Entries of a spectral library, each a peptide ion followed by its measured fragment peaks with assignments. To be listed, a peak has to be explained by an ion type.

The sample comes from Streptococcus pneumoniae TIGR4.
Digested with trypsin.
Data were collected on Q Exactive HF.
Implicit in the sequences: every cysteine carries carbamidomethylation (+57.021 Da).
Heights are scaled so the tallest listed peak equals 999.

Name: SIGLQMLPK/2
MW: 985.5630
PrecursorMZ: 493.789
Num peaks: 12
86.097 253 imm(L/I)
129.103 38 y1-H2O
143.119 49 internal IG-CO
147.112 47 y1
171.113 38 internal IG
173.129 999 a2
201.124 104 b2
244.164 218 y2
258.144 71 b3
357.246 33 y3
430.211 75 internal GLQM
786.448 70 y7
Conf.: secure, 99%

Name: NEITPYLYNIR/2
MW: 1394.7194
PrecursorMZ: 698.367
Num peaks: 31
102.055 88 imm(E)
136.076 77 imm(Y)
175.119 107 y1
187.145 38 internal IT-CO
197.130 21 internal IT-H2O
215.139 157 internal IT
216.102 491 a2
226.083 193 b2-H2O
227.069 29 b2-NH3
233.127 95 internal PY-CO
244.093 780 b2
261.122 91 internal PY
288.202 49 y2
339.166 48 b3-H2O
340.149 65 b3-NH3
357.177 278 b3
362.173 25 internal TPY
374.209 73 internal PYL
385.214 32 y3-NH3
391.199 25 internal LYN
440.210 33 b4-H2O
441.202 38 b4-NH3
458.227 50 b4
469.762 52 y7^2+
537.269 31 b5-H2O
565.310 135 y4
678.402 109 y5
841.458 104 y6
921.488 45 y7-NH3
938.508 999 y7
1039.556 397 y8
Conf.: secure, 99%

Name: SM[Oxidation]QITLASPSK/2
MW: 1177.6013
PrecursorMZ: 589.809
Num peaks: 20
84.081 154 imm(K-NH3)
86.097 183 imm(L/I)
101.071 270 imm(Q)
129.103 306 y1-H2O
130.086 118 y1-NH3
147.113 226 y1
171.076 263 b2-CH4SO
185.092 96 internal SP
216.135 123 y2-H2O
234.143 207 y2
235.073 535 b2
299.132 243 b3-CH4SO
313.186 126 y3-H2O
331.197 999 y3
363.131 365 b3
418.229 448 y4
489.267 277 y5
602.346 109 y6
703.394 608 y7
927.520 162 y9-NH3
Conf.: secure, 99%

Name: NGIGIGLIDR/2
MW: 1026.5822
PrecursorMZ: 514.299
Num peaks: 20
86.097 999 imm(L/I)
87.055 56 a1
88.039 84 imm(D)
143.117 157 internal GI-CO
144.077 227 a2
158.091 63 y1-NH3
171.113 99 internal GI
172.072 932 b2
175.119 445 y1
228.133 92 internal GIG
268.128 161 b3-NH3
273.117 92 y2-NH3
285.155 370 b3
325.148 96 b4-NH3
341.216 72 internal GIGI
342.182 107 b4
386.198 65 y3-NH3
573.334 548 y5
686.415 87 y6
743.442 725 y7
Conf.: secure, 99%